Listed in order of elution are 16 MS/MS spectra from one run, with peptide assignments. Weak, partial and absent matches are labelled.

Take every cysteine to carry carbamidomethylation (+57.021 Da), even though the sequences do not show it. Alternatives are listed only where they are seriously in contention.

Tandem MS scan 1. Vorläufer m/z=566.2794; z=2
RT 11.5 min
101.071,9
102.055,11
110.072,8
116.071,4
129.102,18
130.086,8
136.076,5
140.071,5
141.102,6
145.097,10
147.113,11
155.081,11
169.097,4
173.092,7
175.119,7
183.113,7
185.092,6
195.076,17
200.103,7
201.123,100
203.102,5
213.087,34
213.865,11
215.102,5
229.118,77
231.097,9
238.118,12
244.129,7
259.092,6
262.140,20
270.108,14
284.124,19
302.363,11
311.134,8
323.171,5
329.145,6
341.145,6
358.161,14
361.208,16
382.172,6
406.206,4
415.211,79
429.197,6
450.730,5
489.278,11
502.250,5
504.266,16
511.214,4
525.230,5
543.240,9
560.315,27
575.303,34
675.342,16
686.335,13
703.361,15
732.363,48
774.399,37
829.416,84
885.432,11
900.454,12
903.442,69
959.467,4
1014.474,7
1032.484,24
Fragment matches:
147.11  y1
262.14  y2
361.21  y3
504.27  y4
575.30  y5
703.36  y6
774.40  y7
903.44  y8
1032.48  y9
229.12  b2
358.16  b3
429.20  b4
129.10  y1-H2O
130.09  y1-NH3
244.13  y2-H2O
686.34  y6-NH3
885.43  y8-H2O
1014.47  y9-H2O
201.12  a2
200.10  int AQ
215.10  int AE(+14.02)
231.10  int EE-CO
259.09  int EE
311.13  int EAQ-H2O
329.15  int EAQ
101.07  imm Q
102.06  imm E
Proposed peptide: VEEAQAE(+14.02)VDK
Chance of being right: 90%
Theoretical neutral mass: 1130.5455 Da

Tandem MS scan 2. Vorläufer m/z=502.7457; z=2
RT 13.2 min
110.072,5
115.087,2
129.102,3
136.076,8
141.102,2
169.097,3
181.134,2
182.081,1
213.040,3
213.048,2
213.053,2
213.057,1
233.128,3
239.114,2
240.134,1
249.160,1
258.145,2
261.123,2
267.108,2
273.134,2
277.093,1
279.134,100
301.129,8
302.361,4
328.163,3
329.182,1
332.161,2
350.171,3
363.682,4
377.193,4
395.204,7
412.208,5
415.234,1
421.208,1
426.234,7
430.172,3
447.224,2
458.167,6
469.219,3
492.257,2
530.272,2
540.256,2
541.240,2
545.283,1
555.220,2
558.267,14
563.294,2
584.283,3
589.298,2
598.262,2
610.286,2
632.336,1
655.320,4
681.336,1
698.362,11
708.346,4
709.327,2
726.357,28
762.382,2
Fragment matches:
182.08  y1
279.13  y2
350.17  y3
447.22  y4
610.29  y5
258.15  b2
395.20  b3
558.27  b4
655.32  b5
328.16  b5++
726.36  b6
363.68  b6++
412.21  b7++
261.12  y2-H2O
332.16  y3-H2O
240.13  b2-H2O
377.19  b3-H2O
540.26  b4-H2O
541.24  b4-NH3
708.35  b6-H2O
709.33  b6-NH3
530.27  a4
698.36  a6
141.10  int PA-CO
169.10  int PA
239.11  int EH-CO
267.11  int EH
273.13  int HY-CO
301.13  int HY
430.17  int EHY
469.22  int HYPA
110.07  imm H
136.08  imm Y
Proposed peptide: KEHYPAPY
Chance of being right: 99%
Theoretical neutral mass: 1003.4763 Da
Termini: one end was not made by the enzyme

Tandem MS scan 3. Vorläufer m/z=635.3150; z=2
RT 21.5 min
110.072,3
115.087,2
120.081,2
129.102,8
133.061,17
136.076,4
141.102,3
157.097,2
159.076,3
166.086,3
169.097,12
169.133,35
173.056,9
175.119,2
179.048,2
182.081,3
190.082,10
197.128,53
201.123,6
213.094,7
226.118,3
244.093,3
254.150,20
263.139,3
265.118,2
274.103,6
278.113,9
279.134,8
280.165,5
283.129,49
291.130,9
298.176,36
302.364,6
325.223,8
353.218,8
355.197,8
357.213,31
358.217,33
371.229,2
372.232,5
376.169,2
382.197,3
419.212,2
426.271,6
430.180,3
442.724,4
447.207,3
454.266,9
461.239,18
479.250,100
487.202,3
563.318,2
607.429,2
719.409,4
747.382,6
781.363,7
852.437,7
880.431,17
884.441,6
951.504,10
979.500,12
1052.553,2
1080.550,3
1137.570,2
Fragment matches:
133.06  y1
190.08  y2
291.13  y3
781.36  b7
880.43  b8
979.50  b9
1080.55  b10
1137.57  b11
173.06  y2-NH3
274.10  y3-NH3
852.44  a8
951.50  a9
1052.55  a10
120.08  imm F
136.08  imm Y
Proposed peptide: FRYEGAGVVTGN
Chance of being right: 80%

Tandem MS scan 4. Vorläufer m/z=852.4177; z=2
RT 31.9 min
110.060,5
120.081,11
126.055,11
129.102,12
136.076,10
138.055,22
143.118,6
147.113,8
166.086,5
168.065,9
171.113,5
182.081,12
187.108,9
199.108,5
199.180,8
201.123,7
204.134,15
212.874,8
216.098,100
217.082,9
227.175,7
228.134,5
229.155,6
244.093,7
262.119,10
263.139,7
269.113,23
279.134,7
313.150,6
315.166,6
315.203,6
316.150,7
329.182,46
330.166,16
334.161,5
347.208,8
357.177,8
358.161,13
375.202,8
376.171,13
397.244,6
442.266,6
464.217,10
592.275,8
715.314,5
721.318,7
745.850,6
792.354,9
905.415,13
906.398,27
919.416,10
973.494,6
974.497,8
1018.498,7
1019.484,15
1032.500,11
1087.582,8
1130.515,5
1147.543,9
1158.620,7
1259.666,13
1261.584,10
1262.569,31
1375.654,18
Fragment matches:
147.11  y1
204.13  y2
464.22  y4
592.28  y5
721.32  y6
792.35  y7
906.40  y8
1019.48  y9
1147.54  y10
1262.57  y11
1375.65  y12
216.10  b2
329.18  b3
442.27  b4
129.10  y1-H2O
187.11  y2-NH3
315.17  y3-H2O
316.15  y3-NH3
1130.52  y10-NH3
199.18  int II-CO
227.18  int II
228.13  int NI
244.09  int DQ
357.18  int IDQ
Proposed peptide: TNIIDQINAEQMQ(+0.98)GK
Chance of being right: 95%
Theoretical neutral mass: 1702.8196 Da
Protein match: Large ribosomal subunit protein bL19 (rplS, Q5ZYH7)
Location: 2-16

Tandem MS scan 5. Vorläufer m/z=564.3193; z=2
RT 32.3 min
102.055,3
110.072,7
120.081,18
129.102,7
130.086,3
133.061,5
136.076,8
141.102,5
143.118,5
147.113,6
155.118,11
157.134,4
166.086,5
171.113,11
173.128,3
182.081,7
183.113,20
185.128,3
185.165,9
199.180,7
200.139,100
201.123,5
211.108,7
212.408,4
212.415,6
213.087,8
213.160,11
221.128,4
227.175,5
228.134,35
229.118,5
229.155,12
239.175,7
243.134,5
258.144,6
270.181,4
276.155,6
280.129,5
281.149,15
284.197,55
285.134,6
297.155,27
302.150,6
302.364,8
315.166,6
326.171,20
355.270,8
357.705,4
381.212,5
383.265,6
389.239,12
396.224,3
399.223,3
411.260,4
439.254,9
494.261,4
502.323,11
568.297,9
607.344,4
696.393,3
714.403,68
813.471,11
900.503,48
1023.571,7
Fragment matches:
147.11  y1
276.16  y2
389.24  y3
502.32  y4
714.40  y6
357.71  y6++
813.47  y7
900.50  y8
228.13  b2
315.17  b3
129.10  y1-H2O
130.09  y1-NH3
258.14  y2-H2O
696.39  y6-H2O
211.11  b2-NH3
297.16  b3-H2O
396.22  b4-H2O
494.26  b5-NH3
200.14  a2
173.13  int LS-CO
183.11  int LS-H2O
199.18  int II-CO
201.12  int LS
213.09  int PD
227.18  int II
229.12  int DI
243.13  int IE
326.17  int PDI
439.25  int PDII
568.30  int PDIIE
102.06  imm E
Proposed peptide: NLSVPDIIEK
Chance of being right: 99%
Theoretical neutral mass: 1126.6234 Da
Termini: one end was not made by the enzyme

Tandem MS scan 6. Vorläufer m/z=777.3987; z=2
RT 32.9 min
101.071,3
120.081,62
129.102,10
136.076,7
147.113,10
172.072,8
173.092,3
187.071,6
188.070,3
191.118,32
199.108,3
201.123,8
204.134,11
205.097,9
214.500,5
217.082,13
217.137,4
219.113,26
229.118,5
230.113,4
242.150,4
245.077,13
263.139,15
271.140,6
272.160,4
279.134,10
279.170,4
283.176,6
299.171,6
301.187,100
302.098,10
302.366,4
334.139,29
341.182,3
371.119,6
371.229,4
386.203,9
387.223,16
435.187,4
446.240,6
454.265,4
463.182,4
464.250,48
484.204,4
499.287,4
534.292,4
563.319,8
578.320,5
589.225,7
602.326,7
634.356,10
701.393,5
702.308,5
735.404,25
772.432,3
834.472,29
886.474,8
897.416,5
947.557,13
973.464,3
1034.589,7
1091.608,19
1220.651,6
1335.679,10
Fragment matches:
147.11  y1
204.13  y2
301.19  y3
464.25  y4
563.32  y5
634.36  y6
735.40  y7
834.47  y8
947.56  y9
1034.59  y10
1091.61  y11
1220.65  y12
1335.68  y13
219.11  b2
334.14  b3
463.18  b4
129.10  y1-H2O
283.18  y3-H2O
446.24  y4-H2O
589.23  b6-H2O
702.31  b7-H2O
973.46  b10-H2O
191.12  a2
435.19  a4
173.09  int TA
187.07  int AD
201.12  int SI
217.08  int DE-CO
245.08  int DE
263.14  int VY
272.16  int VTA
302.10  int DEG
371.23  int VTAV
120.08  imm F
136.08  imm Y
Proposed peptide: FADEGSIVTAVYPGK
Chance of being right: 99%
Theoretical neutral mass: 1552.7773 Da
Termini: one end was not made by the enzyme

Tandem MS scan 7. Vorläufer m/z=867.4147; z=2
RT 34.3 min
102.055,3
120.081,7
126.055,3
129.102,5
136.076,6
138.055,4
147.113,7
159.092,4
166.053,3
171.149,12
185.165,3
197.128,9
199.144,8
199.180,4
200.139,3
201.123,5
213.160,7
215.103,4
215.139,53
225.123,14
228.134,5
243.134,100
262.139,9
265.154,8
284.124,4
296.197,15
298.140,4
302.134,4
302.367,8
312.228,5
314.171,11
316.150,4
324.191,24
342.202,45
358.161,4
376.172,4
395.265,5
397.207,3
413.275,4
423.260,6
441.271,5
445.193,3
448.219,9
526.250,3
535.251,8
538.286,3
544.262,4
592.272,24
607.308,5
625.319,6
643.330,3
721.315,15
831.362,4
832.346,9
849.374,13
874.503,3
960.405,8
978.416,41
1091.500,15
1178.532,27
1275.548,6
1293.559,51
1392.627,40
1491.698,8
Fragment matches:
147.11  y1
262.14  y2
448.22  y3
535.25  y4
592.27  y5
721.32  y6
849.37  y7
978.42  y8
1091.50  y9
1178.53  y10
1293.56  y11
1392.63  y12
1491.70  y13
243.13  b2
342.20  b3
441.27  b4
643.33  b6
129.10  y1-H2O
831.36  y7-H2O
832.35  y7-NH3
960.41  y8-H2O
1275.55  y11-H2O
225.12  b2-H2O
324.19  b3-H2O
423.26  b4-H2O
538.29  b5-H2O
625.32  b6-H2O
102.06  a1
215.14  a2
413.28  a4
171.15  int VV-CO
185.17  int LV-CO
199.14  int VV
201.12  int SI
213.16  int LV
215.10  int VD
284.12  int VDS-H2O
298.14  int DSI-H2O
302.13  int VDS
312.23  int LVV
314.17  int VVD
316.15  int DSI
445.19  int DSIE
159.09  imm W
Proposed peptide: ELVVDSIEQEGSWDK
Chance of being right: 99%
Theoretical neutral mass: 1732.8156 Da
Termini: one end was not made by the enzyme

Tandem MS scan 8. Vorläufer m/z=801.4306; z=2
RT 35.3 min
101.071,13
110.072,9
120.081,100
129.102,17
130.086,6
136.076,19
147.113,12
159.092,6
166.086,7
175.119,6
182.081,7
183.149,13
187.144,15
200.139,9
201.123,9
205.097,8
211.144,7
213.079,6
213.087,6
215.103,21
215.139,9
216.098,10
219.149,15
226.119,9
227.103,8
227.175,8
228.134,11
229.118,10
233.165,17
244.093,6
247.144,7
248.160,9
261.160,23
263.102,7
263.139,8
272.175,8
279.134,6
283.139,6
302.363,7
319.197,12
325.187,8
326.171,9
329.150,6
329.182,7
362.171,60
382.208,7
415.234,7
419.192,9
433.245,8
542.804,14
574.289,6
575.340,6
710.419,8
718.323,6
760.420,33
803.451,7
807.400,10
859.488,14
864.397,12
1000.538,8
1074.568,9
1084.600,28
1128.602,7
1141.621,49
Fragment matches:
147.11  y1
248.16  y2
319.20  y3
575.34  y5
760.42  y7
859.49  y8
1084.60  y10
542.80  y10++
1141.62  y11
215.10  b2
362.17  b3
129.10  y1-H2O
130.09  y1-NH3
200.14  int QV-CO
219.15  int FV-CO
226.12  int PQ
228.13  int QV
247.14  int FV
263.10  int DF
283.14  int GPQ
325.19  int PQV
382.21  int VGPQ
419.19  int DFVG
101.07  imm Q
120.08  imm F
Proposed peptide: VDFVGPQVGQE(+14.02)LATK
Chance of being right: 85%
Theoretical neutral mass: 1600.8461 Da
Protein match: Protein-export membrane protein SecF (secF, A0A2S6EXV4)
Location: 118-132

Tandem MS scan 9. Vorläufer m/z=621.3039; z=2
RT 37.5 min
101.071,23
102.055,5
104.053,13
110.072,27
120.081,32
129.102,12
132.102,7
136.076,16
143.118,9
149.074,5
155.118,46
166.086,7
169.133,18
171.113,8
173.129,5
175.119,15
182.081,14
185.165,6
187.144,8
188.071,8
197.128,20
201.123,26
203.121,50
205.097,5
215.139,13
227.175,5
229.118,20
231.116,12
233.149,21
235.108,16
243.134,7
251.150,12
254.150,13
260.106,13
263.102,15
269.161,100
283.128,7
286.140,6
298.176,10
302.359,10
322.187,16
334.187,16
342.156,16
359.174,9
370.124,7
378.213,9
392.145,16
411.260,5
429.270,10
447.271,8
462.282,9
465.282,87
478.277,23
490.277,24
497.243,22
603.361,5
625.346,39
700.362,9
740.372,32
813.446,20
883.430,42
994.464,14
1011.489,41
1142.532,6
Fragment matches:
175.12  y1
322.19  y2
478.28  y4
625.35  y5
740.37  y6
883.43  y7
1011.49  y8
1142.53  y9
231.12  b2
359.17  b3
994.46  y8-NH3
497.24  y8-H2O++
203.12  a2
101.07  imm Q
104.05  imm M
120.08  imm F
Proposed peptide: VMQE(+14.02)DFGVFR
Chance of being right: 90%
Theoretical neutral mass: 1240.5910 Da
Protein match: Succinate dehydrogenase flavoprotein subunit (sdhA, A0AAN5KTJ4)
Location: 467-476

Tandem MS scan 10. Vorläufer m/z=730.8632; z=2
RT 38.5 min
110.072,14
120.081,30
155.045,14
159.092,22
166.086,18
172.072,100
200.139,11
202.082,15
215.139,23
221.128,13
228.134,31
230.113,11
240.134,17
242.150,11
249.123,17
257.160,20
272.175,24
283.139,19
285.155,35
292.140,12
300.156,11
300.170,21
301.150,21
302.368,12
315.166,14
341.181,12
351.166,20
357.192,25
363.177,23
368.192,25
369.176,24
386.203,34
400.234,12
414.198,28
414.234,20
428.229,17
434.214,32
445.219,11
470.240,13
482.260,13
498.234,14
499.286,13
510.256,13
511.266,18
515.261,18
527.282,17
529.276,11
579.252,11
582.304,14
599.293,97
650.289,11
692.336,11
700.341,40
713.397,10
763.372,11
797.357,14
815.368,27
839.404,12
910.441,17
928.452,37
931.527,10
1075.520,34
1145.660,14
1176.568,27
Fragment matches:
166.09  y1
445.22  y4
599.29  y6
700.34  y7
815.37  y8
928.45  y9
1075.52  y10
1176.57  y11
172.07  b2
285.16  b3
386.20  b4
797.36  y8-H2O
910.44  y9-H2O
155.05  b2-NH3
368.19  b4-H2O
369.18  b4-NH3
515.26  b5-H2O
257.16  a3
200.14  int NI-CO
215.14  int IT
221.13  int TF-CO
228.13  int NI
249.12  int TF
292.14  int PGH
363.18  int PGHA
434.21  int PGHAA
110.07  imm H
120.08  imm F
Proposed peptide: GNITFLDTPGHAAF
Chance of being right: 99%
Theoretical neutral mass: 1459.7096 Da
Protein match: Translation initiation factor IF-2 (infB, Q5ZRV4)
Location: 417-430
Termini: one end was not made by the enzyme

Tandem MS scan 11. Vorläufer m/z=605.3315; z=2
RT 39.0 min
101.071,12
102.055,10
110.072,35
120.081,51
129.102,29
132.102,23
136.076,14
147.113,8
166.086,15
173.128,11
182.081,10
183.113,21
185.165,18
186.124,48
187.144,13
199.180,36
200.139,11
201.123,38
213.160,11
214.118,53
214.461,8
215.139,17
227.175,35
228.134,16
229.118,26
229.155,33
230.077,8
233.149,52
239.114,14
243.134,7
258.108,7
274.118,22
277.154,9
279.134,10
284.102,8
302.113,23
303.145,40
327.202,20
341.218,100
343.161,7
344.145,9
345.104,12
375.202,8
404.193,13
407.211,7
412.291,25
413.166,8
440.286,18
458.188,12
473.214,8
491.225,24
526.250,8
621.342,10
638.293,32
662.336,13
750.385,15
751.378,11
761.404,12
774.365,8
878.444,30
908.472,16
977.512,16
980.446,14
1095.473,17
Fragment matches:
132.10  y1
233.15  y2
407.21  b3
621.34  b5
750.39  b6
878.44  b7
977.51  b8
215.14  y2-H2O
101.07  imm Q
102.06  imm E
120.08  imm F
Proposed peptide: KFMTLEQVTL
Chance of being right: 99%
Theoretical neutral mass: 1208.6475 Da
Protein match: Periplasmic chaperone PpiD (JBJ86_07665, A0AAN5PJ34)
Location: 217-226
Termini: one end was not made by the enzyme

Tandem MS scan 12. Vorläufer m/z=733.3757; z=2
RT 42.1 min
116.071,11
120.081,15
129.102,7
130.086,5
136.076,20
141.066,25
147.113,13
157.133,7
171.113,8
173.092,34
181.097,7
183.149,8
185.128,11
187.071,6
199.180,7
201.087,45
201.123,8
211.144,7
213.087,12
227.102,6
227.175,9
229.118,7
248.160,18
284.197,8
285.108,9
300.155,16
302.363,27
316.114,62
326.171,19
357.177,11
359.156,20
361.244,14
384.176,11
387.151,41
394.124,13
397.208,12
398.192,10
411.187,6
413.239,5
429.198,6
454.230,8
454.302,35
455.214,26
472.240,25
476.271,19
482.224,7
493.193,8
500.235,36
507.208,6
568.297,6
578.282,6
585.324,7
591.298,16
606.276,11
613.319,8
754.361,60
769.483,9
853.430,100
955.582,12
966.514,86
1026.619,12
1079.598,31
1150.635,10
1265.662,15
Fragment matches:
147.11  y1
248.16  y2
361.24  y3
476.27  y4
591.30  y5
754.36  y6
853.43  y7
966.51  y8
1079.60  y9
1150.64  y10
1265.66  y11
201.09  b2
316.11  b3
387.15  b4
500.24  b5
613.32  b6
129.10  y1-H2O
130.09  y1-NH3
482.22  b5-H2O
173.09  a2
359.16  a4
472.24  a5
585.32  a6
157.13  int AL-CO
185.13  int AL
187.07  int DA
199.18  int LI-CO
201.12  int DL-CO
227.18  int LI
229.12  int DL
300.16  int DAL
394.12  int YDD
413.24  int DALI
493.19  int VYDD
507.21  int YDDL
136.08  imm Y
Proposed peptide: GE(+14.02)DALIVYDDLTK
Chance of being right: 90%
Theoretical neutral mass: 1464.7348 Da
Protein match: ATP synthase subunit alpha 2 (atpA2, Q5ZR99)
Location: 257-269

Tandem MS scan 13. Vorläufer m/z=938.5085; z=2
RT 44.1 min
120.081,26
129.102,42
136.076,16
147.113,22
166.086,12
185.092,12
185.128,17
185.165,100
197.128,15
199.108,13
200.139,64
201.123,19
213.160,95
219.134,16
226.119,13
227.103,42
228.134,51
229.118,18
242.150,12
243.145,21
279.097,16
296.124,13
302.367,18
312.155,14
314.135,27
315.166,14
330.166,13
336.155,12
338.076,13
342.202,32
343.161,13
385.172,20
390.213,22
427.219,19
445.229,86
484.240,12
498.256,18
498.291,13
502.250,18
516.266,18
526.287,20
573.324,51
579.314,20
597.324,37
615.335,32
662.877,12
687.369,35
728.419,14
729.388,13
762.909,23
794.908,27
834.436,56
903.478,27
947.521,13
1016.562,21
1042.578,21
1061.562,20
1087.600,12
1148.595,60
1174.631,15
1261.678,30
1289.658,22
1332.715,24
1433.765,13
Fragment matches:
219.13  y2
445.23  y4
573.32  y5
687.37  y6
834.44  y7
947.52  y8
1061.56  y9
1148.60  y10
1261.68  y11
1332.72  y12
1433.77  y13
213.16  b2
342.20  b3
615.34  b6
728.42  b7
1042.58  b10
201.12  y2-H2O
330.17  y3-H2O
427.22  y4-H2O
526.29  b5-H2O
597.32  b6-H2O
185.17  a2
185.13  int AL
199.11  int PE-CO
200.14  int NI-CO
227.10  int PE
228.13  int NI
229.12  int VE
243.15  int NK
296.12  int PES-H2O
314.14  int PES
315.17  int LSN
390.21  int FNK
120.08  imm F
Proposed peptide: IVETTALSNIFNKPESL
Chance of being right: 50%
Alternatives: IVETTALSNIFNKPESI (50%)

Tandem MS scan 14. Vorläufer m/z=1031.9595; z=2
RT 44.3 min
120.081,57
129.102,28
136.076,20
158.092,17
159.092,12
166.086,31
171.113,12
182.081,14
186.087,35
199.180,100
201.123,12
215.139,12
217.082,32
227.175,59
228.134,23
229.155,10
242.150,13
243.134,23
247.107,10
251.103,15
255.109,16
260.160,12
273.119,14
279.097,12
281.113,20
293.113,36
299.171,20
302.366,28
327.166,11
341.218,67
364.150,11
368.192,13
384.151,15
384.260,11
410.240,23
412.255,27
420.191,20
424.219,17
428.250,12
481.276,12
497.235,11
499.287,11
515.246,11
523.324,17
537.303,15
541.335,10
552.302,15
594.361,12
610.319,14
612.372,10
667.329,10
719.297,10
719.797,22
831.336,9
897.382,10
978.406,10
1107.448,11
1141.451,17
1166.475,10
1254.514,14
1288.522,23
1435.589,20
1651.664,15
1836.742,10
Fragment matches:
182.08  y1
552.30  y4
667.33  y5
897.38  y7
1141.45  y9
1288.52  y10
1435.59  y11
1651.66  y13
1836.74  y15
227.18  b2
341.22  b3
412.26  b4
499.29  b5
293.11  y2-H2O
481.28  b5-H2O
610.32  b6-H2O
199.18  a2
384.26  a4
158.09  int NA-CO
186.09  int NA
215.14  int LE-CO
217.08  int SE
228.13  int IN
243.13  int LE
255.11  int NAS-H2O
273.12  int NAS
299.17  int INA
364.15  int SEF
120.08  imm F
136.08  imm Y
Proposed peptide: IINASEFFDEDDDKLEY
Chance of being right: 99%
Theoretical neutral mass: 2061.9055 Da
Protein match: Spermidine/putrescine import ATP-binding protein PotA (potA, Q5ZWE4)
Location: 326-342
Termini: one end was not made by the enzyme

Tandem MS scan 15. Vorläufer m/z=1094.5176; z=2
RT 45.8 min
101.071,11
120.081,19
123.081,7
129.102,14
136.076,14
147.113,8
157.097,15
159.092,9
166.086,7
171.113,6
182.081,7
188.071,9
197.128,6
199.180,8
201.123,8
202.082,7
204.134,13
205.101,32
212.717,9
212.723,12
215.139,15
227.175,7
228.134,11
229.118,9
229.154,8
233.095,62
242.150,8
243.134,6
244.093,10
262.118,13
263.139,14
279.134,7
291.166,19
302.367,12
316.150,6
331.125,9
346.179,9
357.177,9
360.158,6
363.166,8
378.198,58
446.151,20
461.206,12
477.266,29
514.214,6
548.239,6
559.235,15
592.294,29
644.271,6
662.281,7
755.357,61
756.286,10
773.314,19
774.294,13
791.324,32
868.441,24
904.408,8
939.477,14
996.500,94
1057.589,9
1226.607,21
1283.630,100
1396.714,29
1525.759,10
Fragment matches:
147.11  y1
204.13  y2
291.17  y3
378.20  y4
477.27  y5
592.29  y6
755.36  y7
868.44  y8
939.48  y9
996.50  y10
1226.61  y12
1283.63  y13
1396.71  y14
1525.76  y15
233.10  b2
346.18  b3
461.21  b4
548.24  b5
662.28  b6
791.32  b7
904.41  b8
129.10  y1-H2O
644.27  b6-H2O
773.31  b7-H2O
774.29  b7-NH3
205.10  a2
157.10  int VG
171.11  int IG
201.12  int ID-CO
202.08  int SN
215.14  int EI-CO
228.13  int VGA
229.12  int ID
242.15  int GAI
243.13  int EI
244.09  int NE
316.15  int IDS
331.13  int SNE
357.18  int NEI
360.16  int MID
446.15  int DSNE
136.08  imm Y
Proposed peptide: TMIDSNEIGMVGAIYDVSSGK as its M+1 isotope
Chance of being right: 99%
Theoretical neutral mass: 2186.0235 Da

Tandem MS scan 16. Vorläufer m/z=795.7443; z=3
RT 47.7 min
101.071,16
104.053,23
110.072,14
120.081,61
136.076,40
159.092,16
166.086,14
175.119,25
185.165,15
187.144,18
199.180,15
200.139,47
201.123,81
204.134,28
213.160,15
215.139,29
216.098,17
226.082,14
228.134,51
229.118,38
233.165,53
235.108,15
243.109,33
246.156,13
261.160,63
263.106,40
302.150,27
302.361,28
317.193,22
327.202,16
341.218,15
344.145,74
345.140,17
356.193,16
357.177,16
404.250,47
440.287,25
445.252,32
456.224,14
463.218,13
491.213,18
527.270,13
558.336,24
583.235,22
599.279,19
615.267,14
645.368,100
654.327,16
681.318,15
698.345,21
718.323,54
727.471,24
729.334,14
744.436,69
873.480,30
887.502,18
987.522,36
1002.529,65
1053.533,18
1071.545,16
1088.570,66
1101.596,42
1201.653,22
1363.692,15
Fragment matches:
175.12  y1
246.16  y2
317.19  y3
445.25  y4
558.34  y5
645.37  y6
744.44  y7
873.48  y8
987.52  y9
1088.57  y10
1201.65  y11
228.13  b2
357.18  b3
599.28  b5
698.35  b6
1053.53  b9
1071.55  y10-NH3
681.32  b6-NH3
200.14  a2
327.20  int VLN
341.22  int QVL
345.14  int TNE
356.19  int LNQ
101.07  imm Q
104.05  imm M
Proposed peptide: NLQ(+0.98)NQVLNQMITNEVSIQAAR
Chance of being right: 35%
Alternatives: NLQNQ(+0.98)VLNQMITNEVSIQAAR (30%); NLQN(+0.98)QVLNQMITNEVSIQAAR (20%); N(+0.98)LQNQVLNQMITNEVSIQAAR (10%)

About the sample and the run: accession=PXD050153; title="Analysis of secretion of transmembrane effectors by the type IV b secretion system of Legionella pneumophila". The sample was obtained from Legionella pneumophila. Sucrose gradient membrane fractionation into 12 fractions, optional 8 M urea extraction, SDS-PAGE, in-gel trypsin/chymotrypsin digestion; Easy-nLC 1200 reversed phase 57 or 87 min gradient, Q Exactive HF data-dependent HCD. Proteolysis: trypsin. Precursor fragmentation: HCD.